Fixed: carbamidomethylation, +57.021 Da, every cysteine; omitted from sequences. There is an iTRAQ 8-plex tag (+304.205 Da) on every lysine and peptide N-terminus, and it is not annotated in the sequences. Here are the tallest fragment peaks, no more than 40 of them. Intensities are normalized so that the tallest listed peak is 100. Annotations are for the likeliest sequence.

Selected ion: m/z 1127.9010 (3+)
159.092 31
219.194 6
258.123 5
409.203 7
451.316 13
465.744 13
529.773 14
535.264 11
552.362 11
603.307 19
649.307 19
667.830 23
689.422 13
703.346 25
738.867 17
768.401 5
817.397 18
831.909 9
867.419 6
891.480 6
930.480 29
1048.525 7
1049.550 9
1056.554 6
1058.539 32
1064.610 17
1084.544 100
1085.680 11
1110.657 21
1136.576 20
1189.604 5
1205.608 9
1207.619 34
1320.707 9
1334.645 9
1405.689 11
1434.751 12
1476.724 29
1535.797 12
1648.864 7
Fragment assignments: 451.316 [y1], 552.362 [y2], 689.422 [y3], 891.480 [y5], 1049.550 [y7], 1136.576 [y8], 1207.619 [y9], 1320.707 [y10], 1434.751 [y11], 1535.797 [y12], 768.401 [y12++], 1648.864 [y13], 535.264 [b2], 649.307 [b3], 817.397 [b5], 930.480 [b6], 1058.539 [b7], 1205.608 [b8], 1334.645 [b9], 1405.689 [b10], 1476.724 [b11], 1189.604 [y9-H2O], 258.123 [int(AW)], 159.092 [immonium W]
Matches:
1. DDNPALQFEAAWALTNIASGTSDHTK, probability 99%
Modified residues: only the fixed ones; Formula: C134[13C]14H229N39[15N]2O49; Monoisotopic mass: 3380.7098 Da; Precursor error: -8.5 ppm; Matched intensity: 55%; Backbone bonds with an ion: 20 of 25; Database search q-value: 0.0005; Protein match: Importin subunit alpha (PHATRDRAFT_29174, B7G5I4); Protein positions: 141-166; Protein's organism: Phaeodactylum tricornutum; Neutral mass: 3380.681 Da

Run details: Sample from Phaeodactylum tricornutum. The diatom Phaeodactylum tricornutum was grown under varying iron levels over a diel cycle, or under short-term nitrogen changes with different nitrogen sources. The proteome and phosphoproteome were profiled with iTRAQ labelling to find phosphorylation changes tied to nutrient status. Sample details: material: cells. The sample was digested using trypsin. The peptides were measured on LTQ Orbitrap Velos.